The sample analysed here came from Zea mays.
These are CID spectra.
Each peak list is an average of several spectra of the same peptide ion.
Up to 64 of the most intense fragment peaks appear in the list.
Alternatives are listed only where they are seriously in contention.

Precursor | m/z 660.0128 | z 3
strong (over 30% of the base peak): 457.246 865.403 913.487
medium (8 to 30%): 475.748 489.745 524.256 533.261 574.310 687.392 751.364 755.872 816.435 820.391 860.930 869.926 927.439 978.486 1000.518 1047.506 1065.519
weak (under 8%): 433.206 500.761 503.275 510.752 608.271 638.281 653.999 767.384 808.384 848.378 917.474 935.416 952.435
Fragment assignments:
| m/z | ion |
|---|---|
| 503.275 | y4 |
| 574.310 | y5 |
| 687.392 | y6 |
| 816.435 | y7 |
| 913.487 | y8 |
| 457.246 | y8²⁺ |
| 1000.518 | y9 |
| 500.761 | y9²⁺ |
| 860.930 | y15²⁺ |
| 917.474 | y16²⁺ |
| 638.281 | b6 |
| 751.364 | b7 |
| 865.403 | b8 |
| 433.206 | b8²⁺ |
| 978.486 | b9 |
| 489.745 | b9²⁺ |
| 1065.519 | b10 |
| 533.261 | b10²⁺ |
| 848.378 | b8-NH3 |
| 1047.506 | b10-H2O |
| 524.256 | b10-H2O²⁺ |
| 653.999 | precursor-H2O³⁺ |
ID: SGINEHLNLSPEIANEIK (prob. 99%)
PTMs: none
Elemental formula: C85H140N24O30
Explained intensity: 79%